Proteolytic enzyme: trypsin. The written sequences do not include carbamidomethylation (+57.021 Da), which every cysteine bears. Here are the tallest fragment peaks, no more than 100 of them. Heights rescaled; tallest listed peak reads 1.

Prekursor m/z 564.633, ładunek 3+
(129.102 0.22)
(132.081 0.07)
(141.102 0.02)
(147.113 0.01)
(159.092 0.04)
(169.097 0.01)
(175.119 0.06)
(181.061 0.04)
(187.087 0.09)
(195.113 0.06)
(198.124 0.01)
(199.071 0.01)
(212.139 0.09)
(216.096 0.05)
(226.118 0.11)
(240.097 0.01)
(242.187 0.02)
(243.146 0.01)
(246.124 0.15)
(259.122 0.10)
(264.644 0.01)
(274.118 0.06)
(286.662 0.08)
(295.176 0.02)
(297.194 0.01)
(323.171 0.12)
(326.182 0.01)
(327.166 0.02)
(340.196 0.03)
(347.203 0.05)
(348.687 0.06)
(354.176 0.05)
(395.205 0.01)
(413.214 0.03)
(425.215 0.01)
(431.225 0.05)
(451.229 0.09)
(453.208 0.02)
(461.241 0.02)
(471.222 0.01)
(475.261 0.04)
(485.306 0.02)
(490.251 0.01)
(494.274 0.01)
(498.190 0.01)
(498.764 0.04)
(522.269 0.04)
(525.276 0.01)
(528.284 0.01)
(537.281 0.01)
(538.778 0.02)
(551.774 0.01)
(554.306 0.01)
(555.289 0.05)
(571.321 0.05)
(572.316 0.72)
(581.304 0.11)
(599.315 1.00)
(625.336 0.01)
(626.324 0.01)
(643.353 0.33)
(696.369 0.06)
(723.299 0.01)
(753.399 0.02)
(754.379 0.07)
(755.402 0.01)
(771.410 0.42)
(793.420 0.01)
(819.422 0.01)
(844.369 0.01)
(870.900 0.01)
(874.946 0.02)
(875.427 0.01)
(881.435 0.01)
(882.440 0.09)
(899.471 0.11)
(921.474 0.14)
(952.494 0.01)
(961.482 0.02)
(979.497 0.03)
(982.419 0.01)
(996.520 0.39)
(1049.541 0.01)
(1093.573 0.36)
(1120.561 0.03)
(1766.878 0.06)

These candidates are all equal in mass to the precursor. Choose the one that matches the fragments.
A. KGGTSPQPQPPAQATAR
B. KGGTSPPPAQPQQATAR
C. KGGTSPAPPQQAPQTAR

Candidate C.

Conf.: 99%
Peak identities: [(169.097, "b2-NH3"), (175.119, "y1"), (195.113, "int PP"), (216.096, "int GGT"), (226.118, "b3-NH3"), (243.146, "b3"), (264.644, "b6++"), (286.662, "y5++"), (323.171, "int PPQ"), (326.182, "b4-H2O"), (327.166, "b4-NH3"), (347.203, "y3"), (348.687, "b8++"), (354.176, "int PQQ"), (413.214, "b5-H2O"), (425.215, "int PQQA"), (431.225, "b5"), (451.229, "int PPQQ"), (461.241, "b10++"), (475.261, "y4"), (490.251, "y9-NH3++"), (498.764, "y9++"), (522.269, "int PPQQA"), (525.276, "b11++"), (528.284, "b6"), (538.778, "y10-NH3++"), (554.306, "y5-H2O"), (555.289, "y5-NH3"), (571.321, "a7"), (572.316, "y5"), (581.304, "b7-H2O"), (599.315, "b7"), (625.336, "y6-H2O"), (626.324, "y6-NH3"), (643.353, "y6"), (696.369, "b8"), (753.399, "y7-H2O"), (754.379, "y7-NH3"), (771.410, "y7"), (793.420, "b9"), (882.440, "y8-NH3"), (899.471, "y8"), (921.474, "b10"), (979.497, "y9-NH3"), (996.520, "y9"), (1049.541, "b11"), (1093.573, "y10"), (1120.561, "b12")]